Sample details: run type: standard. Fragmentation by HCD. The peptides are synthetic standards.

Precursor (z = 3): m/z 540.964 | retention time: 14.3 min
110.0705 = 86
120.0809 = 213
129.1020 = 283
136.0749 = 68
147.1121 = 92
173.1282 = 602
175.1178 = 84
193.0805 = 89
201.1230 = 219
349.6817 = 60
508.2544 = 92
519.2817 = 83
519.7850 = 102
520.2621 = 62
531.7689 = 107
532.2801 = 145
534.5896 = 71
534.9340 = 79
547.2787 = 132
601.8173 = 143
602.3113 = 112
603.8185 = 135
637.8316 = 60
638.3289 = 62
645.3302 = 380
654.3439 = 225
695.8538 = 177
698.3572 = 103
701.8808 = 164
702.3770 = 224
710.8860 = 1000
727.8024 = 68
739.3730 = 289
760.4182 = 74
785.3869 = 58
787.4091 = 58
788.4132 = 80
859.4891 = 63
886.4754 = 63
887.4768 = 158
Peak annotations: H immonium at 110.0705, y(1)-H2O at 129.1020, y(1) at 147.1121, a(2) at 173.1282, b(2) at 201.1230, y(9)++ at 547.2787, y(10)++ at 603.8185, y(11)++ at 654.3439, y(12)-H2O++ at 701.8808, y(12)-NH3++ at 702.3770, y(12)++ at 710.8860, y(13)++ at 760.4182
Peptide: TVLTIHQRTHTGEK
Match probability: 0.90
Mods: none
Elemental formula: C69H117N23O22
Monoisotopic mass: 1619.8744 Da
Matched intensity: 51%
Observed mass: 1619.870 Da
Order not shown by the fragments: H6-E13